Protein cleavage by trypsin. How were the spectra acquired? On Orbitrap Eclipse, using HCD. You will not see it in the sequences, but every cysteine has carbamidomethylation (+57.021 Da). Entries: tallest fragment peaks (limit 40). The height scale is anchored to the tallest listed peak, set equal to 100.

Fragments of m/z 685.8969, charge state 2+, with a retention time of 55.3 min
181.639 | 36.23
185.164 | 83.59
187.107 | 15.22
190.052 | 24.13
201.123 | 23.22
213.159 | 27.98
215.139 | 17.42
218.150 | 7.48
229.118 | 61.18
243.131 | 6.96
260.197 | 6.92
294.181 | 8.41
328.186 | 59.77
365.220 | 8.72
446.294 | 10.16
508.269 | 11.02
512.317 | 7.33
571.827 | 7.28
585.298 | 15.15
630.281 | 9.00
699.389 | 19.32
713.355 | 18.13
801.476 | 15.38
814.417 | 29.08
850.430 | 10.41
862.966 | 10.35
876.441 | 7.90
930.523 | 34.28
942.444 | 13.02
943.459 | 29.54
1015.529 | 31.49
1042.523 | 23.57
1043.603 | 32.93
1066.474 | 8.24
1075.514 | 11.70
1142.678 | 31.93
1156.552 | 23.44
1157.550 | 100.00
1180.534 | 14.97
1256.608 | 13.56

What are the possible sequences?
VEVLENLQSVLK
Confidence: 0.99

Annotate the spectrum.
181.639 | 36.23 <?>
185.164 | 83.59 <?>
187.107 | 15.22 <?>
190.052 | 24.13 <?>
201.123 | 23.22 <a2+>
213.159 | 27.98 <?>
215.139 | 17.42 <?>
218.150 | 7.48 <?>
229.118 | 61.18 <b2+>
243.131 | 6.96 <?>
260.197 | 6.92 <y2+>
294.181 | 8.41 <?>
328.186 | 59.77 <b3+>
365.220 | 8.72 <?>
446.294 | 10.16 <y4+>
508.269 | 11.02 <?>
512.317 | 7.33 <?>
571.827 | 7.28 <?>
585.298 | 15.15 <?>
630.281 | 9.00 <?>
699.389 | 19.32 <?>
713.355 | 18.13 <?>
801.476 | 15.38 <y7+>
814.417 | 29.08 <?>
850.430 | 10.41 <?>
862.966 | 10.35 <?>
876.441 | 7.90 <?>
930.523 | 34.28 <y8+>
942.444 | 13.02 <?>
943.459 | 29.54 <?>
1015.529 | 31.49 <?>
1042.523 | 23.57 <?>
1043.603 | 32.93 <y9+>
1066.474 | 8.24 <?>
1075.514 | 11.70 <?>
1142.678 | 31.93 <y10+>
1156.552 | 23.44 <?>
1157.550 | 100.00 <?>
1180.534 | 14.97 <?>
1256.608 | 13.56 <?>

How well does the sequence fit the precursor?
The error is -1.8 ppm relative to the theoretical m/z of 685.8981.

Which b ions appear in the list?
b2 and b3.

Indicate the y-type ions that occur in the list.
y2, y4, y7, y8, y9 and y10.

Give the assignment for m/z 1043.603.
The peak at m/z 1043.603 comes from y9+, that is, the last 9 residues (LENLQSVLK), charge 1+.